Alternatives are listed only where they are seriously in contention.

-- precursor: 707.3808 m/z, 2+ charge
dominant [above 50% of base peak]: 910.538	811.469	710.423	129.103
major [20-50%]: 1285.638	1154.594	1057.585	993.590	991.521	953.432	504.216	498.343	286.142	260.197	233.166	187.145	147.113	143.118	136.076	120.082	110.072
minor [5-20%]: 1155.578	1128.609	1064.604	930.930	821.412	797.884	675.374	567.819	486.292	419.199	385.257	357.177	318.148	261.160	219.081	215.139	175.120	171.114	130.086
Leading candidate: ADVAM(ox)VTPDLPLR
Estimated probability: 0.99
Other possibilities: n/a
Mods: oxidation on M5
Calculated monoisotopic mass: 1412.7334 Da
Matched intensity: 48%
Cleavages seen: 8 of 12
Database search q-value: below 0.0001
Protein match: CBS domain-containing protein (C3Y92_10330, A0A4P6HNI6)
Observed mass: 1412.747 Da
Residues the ladder does not order: A1-V3, P8-D9, P11-L12
Assignments:
175.12	y_1
385.26	y_3
498.34	y_4
710.42	y_6
811.47	y_7
910.54	y_8
1057.59	y_9
1128.61	y_10
286.14	b_3
357.18	b_4
504.22	b_5
675.37	prec-CH4SO^2+
143.12	internal-VA-CO
171.11	internal-VA
219.08	internal-AM(ox)
318.15	internal-VAM(ox)
419.20	internal-AM(ox)VT

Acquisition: Recorded for this sample: material: cells; genotype: wild type; treatment: electron donor: methanol; dose: 20 mM; medium: sulfate basal medium with cobalt and vitamin B12; time: mid-exponential phase. The sample was digested using trypsin. Acquired on Orbitrap Exploris 480 with HCD.